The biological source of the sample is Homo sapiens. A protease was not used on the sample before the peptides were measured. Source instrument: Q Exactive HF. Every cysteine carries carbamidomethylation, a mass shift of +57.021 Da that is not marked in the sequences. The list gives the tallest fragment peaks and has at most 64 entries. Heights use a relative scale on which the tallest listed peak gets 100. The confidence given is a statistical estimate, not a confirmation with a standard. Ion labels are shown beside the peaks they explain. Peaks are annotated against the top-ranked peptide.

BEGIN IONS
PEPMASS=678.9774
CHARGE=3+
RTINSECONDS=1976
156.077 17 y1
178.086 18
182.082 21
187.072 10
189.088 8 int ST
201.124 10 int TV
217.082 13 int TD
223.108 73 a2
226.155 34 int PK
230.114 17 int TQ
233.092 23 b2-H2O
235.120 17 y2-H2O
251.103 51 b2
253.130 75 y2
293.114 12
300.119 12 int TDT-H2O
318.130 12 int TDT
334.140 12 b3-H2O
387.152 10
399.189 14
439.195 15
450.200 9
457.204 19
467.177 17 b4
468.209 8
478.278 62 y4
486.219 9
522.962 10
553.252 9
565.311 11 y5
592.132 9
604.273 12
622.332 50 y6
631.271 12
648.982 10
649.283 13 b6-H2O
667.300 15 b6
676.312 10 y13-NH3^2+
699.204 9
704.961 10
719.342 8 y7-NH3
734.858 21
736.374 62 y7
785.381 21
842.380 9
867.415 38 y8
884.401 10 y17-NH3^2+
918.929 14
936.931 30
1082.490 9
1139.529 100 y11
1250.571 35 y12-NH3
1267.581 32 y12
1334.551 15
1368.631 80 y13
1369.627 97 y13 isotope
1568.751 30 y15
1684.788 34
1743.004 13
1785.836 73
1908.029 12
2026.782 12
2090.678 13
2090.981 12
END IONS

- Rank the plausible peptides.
  YSTDTVTQGSQMNGSPKPH, 0.99

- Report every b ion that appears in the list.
  b2, b4 and b6.

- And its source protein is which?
  Sphingosine-1-phosphate lyase 1 (SGPL1, O95470), residues 550 to 568.

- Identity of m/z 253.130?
  At m/z 253.130: y2, corresponding to the last 2 residues (PH), charge 1+.

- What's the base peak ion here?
  That peak, m/z 1139.529, is y11: the last 11 residues (GSQMNGSPKPH), charge 1+.